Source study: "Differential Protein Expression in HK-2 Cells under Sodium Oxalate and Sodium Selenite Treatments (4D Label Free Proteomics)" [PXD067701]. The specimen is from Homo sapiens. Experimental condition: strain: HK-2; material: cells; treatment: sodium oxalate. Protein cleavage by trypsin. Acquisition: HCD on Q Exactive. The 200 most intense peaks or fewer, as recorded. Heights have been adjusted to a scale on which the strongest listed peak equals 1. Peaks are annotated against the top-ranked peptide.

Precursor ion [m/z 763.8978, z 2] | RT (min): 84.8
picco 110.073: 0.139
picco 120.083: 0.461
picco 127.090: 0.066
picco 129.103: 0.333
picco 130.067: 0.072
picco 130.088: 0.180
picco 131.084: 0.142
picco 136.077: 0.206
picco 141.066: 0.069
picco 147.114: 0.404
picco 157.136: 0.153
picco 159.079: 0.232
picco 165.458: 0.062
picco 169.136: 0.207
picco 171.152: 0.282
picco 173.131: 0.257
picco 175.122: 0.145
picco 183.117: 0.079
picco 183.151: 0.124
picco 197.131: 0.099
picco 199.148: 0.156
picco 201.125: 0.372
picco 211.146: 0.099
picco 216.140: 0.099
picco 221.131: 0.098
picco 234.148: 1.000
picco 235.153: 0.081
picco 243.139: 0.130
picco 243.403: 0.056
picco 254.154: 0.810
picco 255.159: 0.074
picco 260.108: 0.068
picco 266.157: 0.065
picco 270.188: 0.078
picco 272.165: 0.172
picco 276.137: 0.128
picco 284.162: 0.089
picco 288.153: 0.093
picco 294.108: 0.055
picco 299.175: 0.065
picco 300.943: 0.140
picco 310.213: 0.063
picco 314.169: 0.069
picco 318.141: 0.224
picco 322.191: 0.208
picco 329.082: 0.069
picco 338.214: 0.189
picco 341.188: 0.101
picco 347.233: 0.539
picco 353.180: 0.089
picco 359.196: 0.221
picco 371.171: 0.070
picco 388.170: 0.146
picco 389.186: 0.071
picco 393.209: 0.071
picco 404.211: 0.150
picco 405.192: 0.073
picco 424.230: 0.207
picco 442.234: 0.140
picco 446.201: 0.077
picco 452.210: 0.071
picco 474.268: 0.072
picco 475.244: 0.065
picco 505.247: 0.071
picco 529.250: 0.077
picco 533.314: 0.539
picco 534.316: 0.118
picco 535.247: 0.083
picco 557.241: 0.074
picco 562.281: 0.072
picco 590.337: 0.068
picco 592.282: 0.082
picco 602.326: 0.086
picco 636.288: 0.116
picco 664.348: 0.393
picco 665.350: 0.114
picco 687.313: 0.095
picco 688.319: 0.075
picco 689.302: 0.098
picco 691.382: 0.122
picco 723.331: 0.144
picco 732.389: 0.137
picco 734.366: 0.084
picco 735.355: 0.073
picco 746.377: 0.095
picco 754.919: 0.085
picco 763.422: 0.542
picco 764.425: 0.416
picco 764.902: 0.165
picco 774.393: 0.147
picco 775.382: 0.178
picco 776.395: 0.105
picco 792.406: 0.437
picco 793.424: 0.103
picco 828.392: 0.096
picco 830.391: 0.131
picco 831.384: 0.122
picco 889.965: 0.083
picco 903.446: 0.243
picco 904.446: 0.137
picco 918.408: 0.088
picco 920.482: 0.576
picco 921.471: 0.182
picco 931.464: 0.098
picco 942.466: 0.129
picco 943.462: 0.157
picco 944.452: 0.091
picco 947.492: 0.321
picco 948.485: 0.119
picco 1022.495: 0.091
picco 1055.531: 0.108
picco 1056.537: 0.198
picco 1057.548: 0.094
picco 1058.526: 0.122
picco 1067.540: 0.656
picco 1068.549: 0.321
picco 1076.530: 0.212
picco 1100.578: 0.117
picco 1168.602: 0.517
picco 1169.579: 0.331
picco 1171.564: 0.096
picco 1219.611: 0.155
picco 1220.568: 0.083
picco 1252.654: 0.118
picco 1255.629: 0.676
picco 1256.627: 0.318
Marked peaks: imm. F = 120.083; y1-H2O = 129.103; y1-NH3 = 130.088; a2 = 131.084; b2-H2O = 141.066; y1 = 147.114; b2 = 159.079; internal-SL-CO = 173.131; internal-SL-H2O = 183.117; internal-SL = 201.125; y2-H2O = 216.140; y2 = 234.148; y2 iso1 = 235.153; b3-H2O = 254.154; b3-H2O iso1 = 255.159; internal-QM = 260.108; b3 = 272.165; internal-FQ = 276.137; b4-H2O = 341.188; y3 = 347.233; b4 = 359.196; internal-QQM = 388.170; b5-H2O = 442.234; internal-TFQQ = 505.247; y4 = 533.314; y4 iso1 = 534.316; y5 = 664.348; y5 iso1 = 665.350; b7 = 735.355; y6-H2O = 774.393; y6-NH3 = 775.382; y6 = 792.406; y7-NH3 = 903.446; y7-NH3 iso1 = 904.446; y7 = 920.482; y8 = 1067.540; y8 iso1 = 1068.549; y9 = 1168.602; y10 = 1255.629; y10 iso1 = 1256.627
Likeliest peptide: ASLSTFQQMWISK
Reliability: 0.99
Mods: none; Mass error: +13.8 ppm; Matched intensity: 52%; Bonds covered: 11 of 12; Termini: one end was not made by the enzyme; Residues the ladder does not order: A1-S2